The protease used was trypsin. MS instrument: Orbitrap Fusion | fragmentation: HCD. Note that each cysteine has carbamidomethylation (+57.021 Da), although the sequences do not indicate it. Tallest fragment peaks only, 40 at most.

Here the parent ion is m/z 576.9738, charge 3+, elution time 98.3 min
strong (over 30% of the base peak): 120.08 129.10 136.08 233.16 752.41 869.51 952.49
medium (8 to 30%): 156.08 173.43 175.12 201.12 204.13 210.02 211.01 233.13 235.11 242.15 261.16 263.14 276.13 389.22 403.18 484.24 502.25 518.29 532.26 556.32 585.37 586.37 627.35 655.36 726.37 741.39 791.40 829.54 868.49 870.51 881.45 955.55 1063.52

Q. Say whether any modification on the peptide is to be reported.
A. Negative.

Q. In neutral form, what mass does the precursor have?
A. 1727.900 Da, obtained as 3 × (m/z − 1.00728).

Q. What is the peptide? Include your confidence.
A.
  LFQFLQAEPHNSLGK (confidence 99%)

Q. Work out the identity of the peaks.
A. [(204.13, "y2"), (518.29, "y5"), (752.41, "y7"), (881.45, "y8"), (952.49, "y9"), (261.16, "b2"), (389.22, "b3"), (129.10, "y1-H2O"), (1063.52, "y10-NH3"), (532.26, "y10-NH3 2+"), (726.37, "y13-NH3 2+"), (233.16, "a2"), (201.12, "int(SL)"), (242.15, "int(LQ)"), (276.13, "int(FQ)"), (120.08, "immonium F")]